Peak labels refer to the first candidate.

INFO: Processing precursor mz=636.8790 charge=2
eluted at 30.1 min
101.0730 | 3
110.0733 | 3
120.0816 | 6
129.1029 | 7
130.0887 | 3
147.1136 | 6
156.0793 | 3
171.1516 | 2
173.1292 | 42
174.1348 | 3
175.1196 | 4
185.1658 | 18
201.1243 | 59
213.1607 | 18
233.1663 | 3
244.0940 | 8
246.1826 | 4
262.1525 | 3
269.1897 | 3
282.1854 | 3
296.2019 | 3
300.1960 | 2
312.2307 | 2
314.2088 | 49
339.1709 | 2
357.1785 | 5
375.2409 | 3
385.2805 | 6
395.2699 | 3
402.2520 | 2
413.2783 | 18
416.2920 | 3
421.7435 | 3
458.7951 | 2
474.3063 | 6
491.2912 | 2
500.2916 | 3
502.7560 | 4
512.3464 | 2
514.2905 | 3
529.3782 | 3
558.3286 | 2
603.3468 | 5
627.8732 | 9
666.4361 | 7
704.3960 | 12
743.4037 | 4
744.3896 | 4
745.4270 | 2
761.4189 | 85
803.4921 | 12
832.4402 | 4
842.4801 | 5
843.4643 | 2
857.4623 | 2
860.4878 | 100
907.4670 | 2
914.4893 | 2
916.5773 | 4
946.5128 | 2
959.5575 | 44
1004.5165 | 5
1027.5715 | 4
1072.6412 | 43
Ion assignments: immonium H (110.0733), y1-H2O (129.1029), y1-NH3 (130.0887), y1 (147.1136), b2 (244.0940), y2 (246.1826), b3-H2O (339.1709), b3 (357.1785), y7(2+) (402.2520), y4 (416.2920), y8(2+) (458.7951), y5-NH3 (512.3464), b9(2+) (514.2905), y5 (529.3782), prec-H2O(2+) (627.8732), y6 (666.4361), b6 (744.3896), y7 (803.4921), b7 (857.4623), b8 (914.4893), y8 (916.5773), b9 (1027.5715)
Best match: ENLIHHIGIVK
Match confidence: 0.90
Could also be: none
Intensity explained: 14%; Bonds covered: 9 of 10; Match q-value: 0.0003; Precursor neutral mass: 1271.743 Da; Stretches of unproven order: E1-N2

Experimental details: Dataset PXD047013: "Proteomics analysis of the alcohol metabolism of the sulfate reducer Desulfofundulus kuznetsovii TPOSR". Derived from Desulfofundulus sp. TPOSR. Digestion enzyme: trypsin. The spectra come from Orbitrap Exploris 480, and fragmentation was by HCD.